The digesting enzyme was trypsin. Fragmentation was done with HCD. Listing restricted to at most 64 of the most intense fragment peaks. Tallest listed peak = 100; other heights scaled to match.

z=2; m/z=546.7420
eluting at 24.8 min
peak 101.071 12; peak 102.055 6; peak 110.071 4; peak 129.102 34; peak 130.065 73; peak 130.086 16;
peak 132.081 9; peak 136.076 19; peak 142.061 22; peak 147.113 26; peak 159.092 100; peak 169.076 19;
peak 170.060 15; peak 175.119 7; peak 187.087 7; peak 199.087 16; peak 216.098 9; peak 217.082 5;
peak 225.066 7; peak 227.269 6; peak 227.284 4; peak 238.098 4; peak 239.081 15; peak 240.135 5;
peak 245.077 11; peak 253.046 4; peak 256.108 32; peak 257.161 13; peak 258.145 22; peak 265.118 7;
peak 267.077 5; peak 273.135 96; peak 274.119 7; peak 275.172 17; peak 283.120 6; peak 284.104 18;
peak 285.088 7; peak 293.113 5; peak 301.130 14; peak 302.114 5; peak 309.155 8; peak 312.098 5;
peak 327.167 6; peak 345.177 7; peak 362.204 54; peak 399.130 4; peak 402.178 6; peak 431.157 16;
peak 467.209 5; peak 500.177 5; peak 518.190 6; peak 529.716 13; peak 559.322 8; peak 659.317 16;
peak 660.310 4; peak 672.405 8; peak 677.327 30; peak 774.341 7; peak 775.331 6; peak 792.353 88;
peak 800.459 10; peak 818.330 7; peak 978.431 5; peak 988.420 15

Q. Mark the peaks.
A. 147.113 = y1 +K, 275.172 = y2 +Q, 362.204 = y3 +S, 677.327 = y5 +EW, 792.353 = y6 +D, 978.431 = y7 +W, 301.130 = b2 +NW, 129.102 = y1-H2O, 130.086 = y1-NH3, 257.161 = y2-H2O, 258.145 = y2-NH3, 345.177 = y3-NH3, 659.317 = y5-H2O, 774.341 = y6-H2O, 775.331 = y6-NH3, 283.120 = b2-H2O, 284.104 = b2-NH3, 399.130 = b3-NH3, 273.135 = a2, 216.098 = internal SQ, 217.082 = internal DE-CO, 245.077 = internal DE, 256.108 = internal WS-H2O, 274.119 = internal WS, 302.114 = internal WD, 402.178 = internal WSQ, 431.157 = internal WDE, 518.190 = internal DEWS, 101.071 = imm Q, 102.055 = imm E, 159.092 = imm W

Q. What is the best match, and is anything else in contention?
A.
* NWDEWSQK: confident, 99%

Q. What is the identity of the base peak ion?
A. The ion observed at m/z 159.092 is imm W. It represents the immonium ion of tryptophan.

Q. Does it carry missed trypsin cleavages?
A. The peptide contains none.